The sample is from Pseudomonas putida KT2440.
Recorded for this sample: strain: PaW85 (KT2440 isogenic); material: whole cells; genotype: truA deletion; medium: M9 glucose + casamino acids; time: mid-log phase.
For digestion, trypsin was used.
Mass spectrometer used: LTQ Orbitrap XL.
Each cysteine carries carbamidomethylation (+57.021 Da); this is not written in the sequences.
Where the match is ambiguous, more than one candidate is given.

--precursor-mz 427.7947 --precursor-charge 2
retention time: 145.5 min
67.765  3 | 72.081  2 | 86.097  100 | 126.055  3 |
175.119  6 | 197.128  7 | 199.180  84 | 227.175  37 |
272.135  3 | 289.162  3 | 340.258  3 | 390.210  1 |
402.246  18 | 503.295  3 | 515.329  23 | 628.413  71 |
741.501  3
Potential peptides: {"LILLINR": "near certain, 98%"}
Molecular formula: C40H75N11O9
Bond coverage: 6 of 6
Protein: Uncharacterized protein (PP_5643, A0A140FWJ5)
Position in protein: 75-81
Residues whose order the peaks leave open: none
Fragment ions:
immonium L/I 86.097
y1 175.119
a2 199.180
b2 227.175
y2-NH3 272.135
y2 289.162
b3 340.258
y3 402.246
y4 515.329
y5 628.413
y6 741.501